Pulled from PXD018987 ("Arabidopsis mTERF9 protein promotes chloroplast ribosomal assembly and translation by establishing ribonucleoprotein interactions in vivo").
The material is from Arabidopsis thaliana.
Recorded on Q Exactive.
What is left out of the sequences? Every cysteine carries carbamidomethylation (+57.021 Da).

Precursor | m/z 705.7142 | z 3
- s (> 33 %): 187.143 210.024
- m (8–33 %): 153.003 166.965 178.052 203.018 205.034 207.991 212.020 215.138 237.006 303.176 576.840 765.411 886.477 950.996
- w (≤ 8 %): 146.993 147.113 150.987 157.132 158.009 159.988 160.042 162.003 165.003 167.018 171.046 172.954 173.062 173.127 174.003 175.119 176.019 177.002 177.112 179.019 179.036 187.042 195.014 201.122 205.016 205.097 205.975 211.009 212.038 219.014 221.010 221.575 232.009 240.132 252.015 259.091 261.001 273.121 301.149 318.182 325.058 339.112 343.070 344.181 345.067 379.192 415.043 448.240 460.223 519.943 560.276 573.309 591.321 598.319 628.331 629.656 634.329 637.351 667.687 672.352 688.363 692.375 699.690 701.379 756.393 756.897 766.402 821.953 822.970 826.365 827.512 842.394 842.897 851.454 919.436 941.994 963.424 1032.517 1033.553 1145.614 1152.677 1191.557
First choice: TIEELQQKILCAKAENAR (0.99)
Modifications: only the fixed ones | Theoretical neutral mass: 2114.1154 Da | Backbone bonds with an ion: 12 of 17 | Precursor neutral mass: 2114.121 Da
Fragment matches: 175.119 y1, 560.276 y5, 688.363 y6, 919.436 y8, 460.223 y8^2+, 1032.517 y9, 1145.614 y10, 573.309 y10^2+, 637.351 y11^2+, 701.379 y12^2+, 765.411 y13^2+, 821.953 y14^2+, 886.477 y15^2+, 591.321 y15^3+, 950.996 y16^2+, 634.329 y16^3+, 215.138 b2, 344.181 b3, 692.375 y12-18^2+, 756.393 y13-18^2+, 756.897 y13-17^2+, 941.994 y16-18^2+, 187.143 a2